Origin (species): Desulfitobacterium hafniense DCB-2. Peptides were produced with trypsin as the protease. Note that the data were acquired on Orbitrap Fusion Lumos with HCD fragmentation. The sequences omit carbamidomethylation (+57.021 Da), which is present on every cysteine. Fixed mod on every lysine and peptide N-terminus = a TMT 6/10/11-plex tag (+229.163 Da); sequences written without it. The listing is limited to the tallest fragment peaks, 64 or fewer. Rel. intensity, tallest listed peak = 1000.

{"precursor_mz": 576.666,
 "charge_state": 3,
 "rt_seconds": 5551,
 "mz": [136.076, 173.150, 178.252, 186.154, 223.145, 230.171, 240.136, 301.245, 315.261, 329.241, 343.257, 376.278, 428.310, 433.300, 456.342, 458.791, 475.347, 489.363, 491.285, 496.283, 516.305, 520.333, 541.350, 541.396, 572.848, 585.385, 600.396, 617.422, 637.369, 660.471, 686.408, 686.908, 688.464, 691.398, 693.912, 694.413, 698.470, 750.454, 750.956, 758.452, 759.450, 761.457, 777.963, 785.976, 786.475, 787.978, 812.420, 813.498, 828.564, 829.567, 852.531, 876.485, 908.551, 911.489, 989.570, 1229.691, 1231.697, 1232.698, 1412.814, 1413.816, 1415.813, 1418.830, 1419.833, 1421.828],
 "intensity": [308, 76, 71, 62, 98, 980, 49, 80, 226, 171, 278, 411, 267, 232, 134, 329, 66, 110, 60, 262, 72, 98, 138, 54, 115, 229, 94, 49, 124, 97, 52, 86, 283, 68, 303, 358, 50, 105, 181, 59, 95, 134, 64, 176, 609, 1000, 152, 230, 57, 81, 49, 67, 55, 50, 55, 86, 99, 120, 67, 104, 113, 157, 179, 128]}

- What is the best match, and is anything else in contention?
  VVFIYGENGSGK, near certain

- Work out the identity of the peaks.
  * 136.076 = Imm-Y
* 230.171 = cleaved tag
* 301.245 = a(1)
* 329.241 = b(1)
* 376.278 = y(1)
* 428.310 = b(2)
* 433.300 = y(2)
* 520.333 = y(3)
* 660.471 = a(4)
* 688.464 = b(4)
* 691.398 = y(5)
* 908.551 = b(6)

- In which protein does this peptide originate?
  ATPase AAA-type core domain-containing protein (Dhaf_4680, B8FXS6), residues 30 to 41.